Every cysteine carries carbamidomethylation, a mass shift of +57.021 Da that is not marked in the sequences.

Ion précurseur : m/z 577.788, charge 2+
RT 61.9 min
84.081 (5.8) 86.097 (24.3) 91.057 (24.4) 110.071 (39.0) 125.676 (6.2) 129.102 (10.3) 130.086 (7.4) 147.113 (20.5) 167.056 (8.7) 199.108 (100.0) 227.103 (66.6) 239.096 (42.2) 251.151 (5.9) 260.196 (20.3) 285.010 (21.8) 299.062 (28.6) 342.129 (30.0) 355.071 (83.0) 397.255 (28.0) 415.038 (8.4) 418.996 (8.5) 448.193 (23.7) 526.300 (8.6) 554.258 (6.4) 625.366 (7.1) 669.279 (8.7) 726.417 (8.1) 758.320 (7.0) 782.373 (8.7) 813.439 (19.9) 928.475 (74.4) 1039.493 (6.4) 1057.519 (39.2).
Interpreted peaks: 147.113 y(1), 260.196 y(2), 397.255 y(3), 526.300 y(4), 625.366 y(5), 726.417 y(6), 813.439 y(7), 928.475 y(8), 1057.519 y(9), 227.103 b(2), 342.129 b(3), 758.320 b(7), 448.193 b(8)²⁺, 129.102 y(1)-H2O, 130.086 y(1)-NH3, 199.108 a(2), 251.151 internal-HI, 84.081 imm(K-NH3), 86.097 imm(L/I), 110.071 imm(H)
What it could be:
* PEDSTVEHIK, probability 99%
PTMs: none
Molecular formula: C49H79N13O19
Explained intensity: 68%
Bonds covered: 9 of 9
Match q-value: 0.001
Species: Caenorhabditis elegans
Observed mass: 1153.561 Da
Residues the ladder does not order: none

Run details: Species: Caenorhabditis elegans. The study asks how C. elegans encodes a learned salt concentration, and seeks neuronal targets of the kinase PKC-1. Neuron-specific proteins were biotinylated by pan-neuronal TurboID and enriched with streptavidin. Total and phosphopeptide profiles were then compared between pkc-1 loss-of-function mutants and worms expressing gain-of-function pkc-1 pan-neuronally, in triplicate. The sample: material: whole animals, neuronal proteins labelled by TurboID; genotype: pkc-1(nj3) loss of function; pan-neuronal TurboID; time: young adult; extract: streptavidin-enriched proteins, total peptides. Protease for the digest: trypsin. Recorded with HCD fragmentation (instrument: Q Exactive HF).